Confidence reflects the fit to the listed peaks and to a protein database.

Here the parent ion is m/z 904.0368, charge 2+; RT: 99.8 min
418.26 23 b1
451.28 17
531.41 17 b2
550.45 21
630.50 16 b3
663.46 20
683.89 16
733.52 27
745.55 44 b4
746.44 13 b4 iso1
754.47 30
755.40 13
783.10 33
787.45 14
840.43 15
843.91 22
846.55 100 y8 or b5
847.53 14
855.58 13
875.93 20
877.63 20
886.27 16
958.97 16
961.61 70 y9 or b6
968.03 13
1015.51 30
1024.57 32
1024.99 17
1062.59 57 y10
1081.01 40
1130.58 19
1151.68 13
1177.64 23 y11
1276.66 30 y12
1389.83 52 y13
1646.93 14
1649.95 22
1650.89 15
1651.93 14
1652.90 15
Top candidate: [TMTpro]-IIVDTDGALILGFR
Reliability: probable, 85%
Elemental formula: C77[13C]7H140N18[15N]2O23
Theoretical neutral mass: 1806.0576 Da
Matched intensity: 44%
Backbone bonds with an ion: 4 of 13
Protein match: SD-repeat containing protein B domain-containing protein (KY5_0206c, A0A291Q152)
Neutral mass: 1806.059 Da
Peptide ends: one end was not made by the enzyme
Residues whose order the peaks leave open: T5-R14

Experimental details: The biological material was derived from Streptomyces formicae. Recorded for this sample: material: whole-cell biomass; medium: SFM agar; time: 5 days growth. enzyme=trypsin. Fragmentation by CID; spectra measured on Orbitrap Eclipse. Low-resolution MS/MS; allow 0.5 m/z on fragment masses.